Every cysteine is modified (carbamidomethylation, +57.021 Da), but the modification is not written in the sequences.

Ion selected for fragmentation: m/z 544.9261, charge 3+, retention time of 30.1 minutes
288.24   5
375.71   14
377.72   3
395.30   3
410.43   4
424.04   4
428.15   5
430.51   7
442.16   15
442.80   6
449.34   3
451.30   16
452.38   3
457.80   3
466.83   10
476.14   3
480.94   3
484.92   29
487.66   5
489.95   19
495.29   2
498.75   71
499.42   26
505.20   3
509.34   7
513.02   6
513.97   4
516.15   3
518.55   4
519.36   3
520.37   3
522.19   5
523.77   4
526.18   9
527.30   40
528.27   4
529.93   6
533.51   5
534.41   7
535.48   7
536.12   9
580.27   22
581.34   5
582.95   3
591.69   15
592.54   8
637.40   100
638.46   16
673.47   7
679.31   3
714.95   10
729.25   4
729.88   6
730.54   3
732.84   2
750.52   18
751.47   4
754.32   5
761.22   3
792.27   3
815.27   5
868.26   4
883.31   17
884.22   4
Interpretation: GM(ox)KEEYELGEYLR
Chance of being right: 99%
Other contenders: nothing close
PTMs: oxidation on M2 | Monoisotopic mass: 1631.7501 Da | Bond coverage: 8 of 12 | Protein match: Acid phosphatase, putative (Tb10.6k15.3720, Q38AR1) | Residues: 94-106 | Residues whose order the peaks leave open: K3-Y6, L12-R13
Peak identities:
288.24   5 y(2)
375.71   14 y(6)(2+)
377.72   3 ?
395.30   3 ?
410.43   4 ?
424.04   4 ?
428.15   5 ?
430.51   7 ?
442.16   15 b(7)(2+)
442.80   6 ?
449.34   3 ?
451.30   16 y(3)
452.38   3 y(3) isotope
457.80   3 ?
466.83   10 ?
476.14   3 ?
480.94   3 ?
484.92   29 ?
487.66   5 ?
489.95   19 b(8)-H2O(2+)
495.29   2 ?
498.75   71 b(8)(2+)
499.42   26 ?
505.20   3 ?
509.34   7 ?
513.02   6 ?
513.97   4 ?
516.15   3 ?
518.55   4 ?
519.36   3 ?
520.37   3 ?
522.19   5 ?
523.77   4 ?
526.18   9 y(12)(3+)
527.30   40 b(9)(2+)
528.27   4 ?
529.93   6 ?
533.51   5 ?
534.41   7 ?
535.48   7 ?
536.12   9 ?
580.27   22 y(4)
581.34   5 y(4) isotope
582.95   3 ?
591.69   15 b(10)(2+)
592.54   8 ?
637.40   100 y(5)
638.46   16 y(5) isotope
673.47   7 ?
679.31   3 ?
714.95   10 y(11)(2+)
729.25   4 ?
729.88   6 ?
730.54   3 ?
732.84   2 ?
750.52   18 y(6)
751.47   4 y(6) isotope
754.32   5 b(6)
761.22   3 ?
792.27   3 ?
815.27   5 ?
868.26   4 ?
883.31   17 b(7)
884.22   4 b(7) isotope

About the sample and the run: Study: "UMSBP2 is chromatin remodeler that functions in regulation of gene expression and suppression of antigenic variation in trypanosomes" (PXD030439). The sample analysed here came from Trypanosoma brucei. Experimental condition: material: cell lysate; treatment: affinity pull-down with TbUMSBP2 bait; extract: high-salt eluate, SDS-PAGE gel band, tryptic digest. Peptides were generated by digestion with trypsin. MS instrument: LTQ Orbitrap | fragmentation: CID. MS2 resolution: low (0.5 m/z tolerance).